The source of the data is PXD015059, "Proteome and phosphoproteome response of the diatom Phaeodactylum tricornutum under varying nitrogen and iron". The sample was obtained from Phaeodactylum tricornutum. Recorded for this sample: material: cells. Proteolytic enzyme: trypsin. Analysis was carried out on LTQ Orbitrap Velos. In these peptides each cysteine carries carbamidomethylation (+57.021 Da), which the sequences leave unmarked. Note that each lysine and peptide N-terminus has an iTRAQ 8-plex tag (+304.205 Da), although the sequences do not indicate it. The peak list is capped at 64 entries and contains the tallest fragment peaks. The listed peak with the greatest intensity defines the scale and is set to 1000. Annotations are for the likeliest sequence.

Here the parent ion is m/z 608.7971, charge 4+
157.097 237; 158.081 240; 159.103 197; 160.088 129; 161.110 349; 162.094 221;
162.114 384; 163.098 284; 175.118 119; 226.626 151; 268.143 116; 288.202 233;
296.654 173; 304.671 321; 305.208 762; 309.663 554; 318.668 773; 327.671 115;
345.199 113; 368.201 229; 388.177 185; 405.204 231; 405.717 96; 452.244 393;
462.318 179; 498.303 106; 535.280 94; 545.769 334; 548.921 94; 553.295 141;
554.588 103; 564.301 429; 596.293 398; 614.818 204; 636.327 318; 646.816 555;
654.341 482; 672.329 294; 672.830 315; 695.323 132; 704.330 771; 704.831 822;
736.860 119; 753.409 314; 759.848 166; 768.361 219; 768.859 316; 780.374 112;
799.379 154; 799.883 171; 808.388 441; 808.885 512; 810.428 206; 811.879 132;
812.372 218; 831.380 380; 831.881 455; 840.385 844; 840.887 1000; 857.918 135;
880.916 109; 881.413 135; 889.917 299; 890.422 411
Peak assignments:
y1+ 175.118
y2+ 288.202
y9++ 545.769
y10++ 596.293
y11++ 646.816
y12++ 704.330
y13++ 768.361
y14++ 811.879
y15++ 840.385
y16++ 889.917
b1+ 452.244
b2+ 553.295
b3+ 654.341
b4+ 753.409
b5+ 810.428
y11-CH4SO++ 614.818
y12-CH4SO++ 672.329
y12-H2O++ 695.323
y13-NH3++ 759.848
y15-CH4SO++ 808.388
y15-H2O++ 831.380
y15-NH3++ 831.881
y16-CH4SO++ 857.918
y16-H2O++ 880.916
y16-NH3++ 881.413
b2-H2O+ 535.280
b3-H2O+ 636.327
y12-CH4SO++ iso1 672.830
y12++ iso1 704.831
y13++ iso1 768.859
y15-CH4SO++ iso1 808.885
y15++ iso1 840.887
y16++ iso1 890.422
Top candidate: M(+15.99)TTVGSQDTTGPM(+15.99)TRDELR
Match probability: 99%
Modifications: oxidation on M1 and oxidation on M13
Chemical formula: C90[13C]7H166N29[15N]O38S2
Monoisotopic mass: 2431.1626 Da
Error: -1.4 ppm
Cleavages seen: 12 of 18
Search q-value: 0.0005
Order taken from the database: G11-E17